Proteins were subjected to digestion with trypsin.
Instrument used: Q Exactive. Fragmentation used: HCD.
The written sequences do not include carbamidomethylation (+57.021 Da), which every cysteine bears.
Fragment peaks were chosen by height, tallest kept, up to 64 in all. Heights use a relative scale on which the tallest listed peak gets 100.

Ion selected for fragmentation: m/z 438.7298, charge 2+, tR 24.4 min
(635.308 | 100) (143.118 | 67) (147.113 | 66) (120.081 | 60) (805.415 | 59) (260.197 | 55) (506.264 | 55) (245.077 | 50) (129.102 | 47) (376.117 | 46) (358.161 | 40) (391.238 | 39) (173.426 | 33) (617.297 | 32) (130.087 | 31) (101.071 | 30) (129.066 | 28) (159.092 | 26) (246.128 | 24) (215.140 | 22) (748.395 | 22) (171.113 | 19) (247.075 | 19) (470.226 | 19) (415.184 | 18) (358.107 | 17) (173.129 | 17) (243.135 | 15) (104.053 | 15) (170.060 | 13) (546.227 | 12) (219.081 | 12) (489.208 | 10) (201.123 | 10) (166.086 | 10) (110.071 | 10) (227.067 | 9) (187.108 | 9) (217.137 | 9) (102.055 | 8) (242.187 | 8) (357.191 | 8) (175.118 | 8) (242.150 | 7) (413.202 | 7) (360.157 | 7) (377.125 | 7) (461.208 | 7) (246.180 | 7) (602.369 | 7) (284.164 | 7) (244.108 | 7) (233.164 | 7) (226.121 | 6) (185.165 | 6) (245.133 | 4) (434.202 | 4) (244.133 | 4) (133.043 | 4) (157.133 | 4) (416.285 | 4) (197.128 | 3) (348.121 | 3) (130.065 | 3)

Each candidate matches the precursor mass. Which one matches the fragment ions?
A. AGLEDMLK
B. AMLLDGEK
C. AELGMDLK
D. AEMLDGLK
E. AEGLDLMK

Option A.

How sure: near certain, 99%
Marked peaks: y1 at 147.11, y2 at 260.20, y3 at 391.24, y4 at 506.26, y5 at 635.31, y6 at 748.40, y7 at 805.42, b2 at 129.07, b3 at 242.15, y1-H2O at 129.10, y1-NH3 at 130.09, y2-H2O at 242.19, y5-H2O at 617.30, a2 at 101.07, internal-GL-CO at 143.12, internal-GL at 171.11, internal-LE-CO at 215.14, internal-ML-CO at 217.14, internal-DM-CO at 219.08, internal-ED-H2O at 227.07, internal-LE at 243.14, internal-ED at 245.08, internal-ML at 245.13, internal-DM at 247.08, internal-EDM-H2O at 358.11, internal-LED at 358.16, internal-DML at 360.16, internal-EDM at 376.12, internal-GLED at 415.18, Imm-E at 102.06, Imm-M at 104.05